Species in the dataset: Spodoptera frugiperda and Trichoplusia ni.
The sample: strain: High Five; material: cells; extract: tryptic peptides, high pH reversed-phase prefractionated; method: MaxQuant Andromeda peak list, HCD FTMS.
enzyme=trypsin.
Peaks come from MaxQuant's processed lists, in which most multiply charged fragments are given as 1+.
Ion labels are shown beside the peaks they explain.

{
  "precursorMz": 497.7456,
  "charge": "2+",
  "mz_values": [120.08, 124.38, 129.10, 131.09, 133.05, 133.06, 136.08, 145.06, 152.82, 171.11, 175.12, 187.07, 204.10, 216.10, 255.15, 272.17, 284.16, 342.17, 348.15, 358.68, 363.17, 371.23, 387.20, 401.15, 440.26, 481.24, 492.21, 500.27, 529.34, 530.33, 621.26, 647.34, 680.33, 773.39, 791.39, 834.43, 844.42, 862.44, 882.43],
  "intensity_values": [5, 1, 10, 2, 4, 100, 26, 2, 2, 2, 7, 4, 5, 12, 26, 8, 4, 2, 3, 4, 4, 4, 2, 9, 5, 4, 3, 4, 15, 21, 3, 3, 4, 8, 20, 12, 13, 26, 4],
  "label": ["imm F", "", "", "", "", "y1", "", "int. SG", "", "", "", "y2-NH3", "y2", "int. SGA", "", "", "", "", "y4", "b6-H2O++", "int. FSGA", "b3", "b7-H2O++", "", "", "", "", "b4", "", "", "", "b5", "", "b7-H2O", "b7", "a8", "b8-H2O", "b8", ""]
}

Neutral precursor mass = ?
993.477 Da, which is the difference m/z − 1.00728 multiplied by 2.

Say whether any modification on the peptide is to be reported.
Modifications to report: none.

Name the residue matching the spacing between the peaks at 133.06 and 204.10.
The observed gap, 71.04, agrees with the residue mass of alanine (A), 71.04.

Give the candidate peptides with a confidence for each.
#1 KIEEFSGAN (98%)

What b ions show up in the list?
b3, b4, b5, b7 and b8.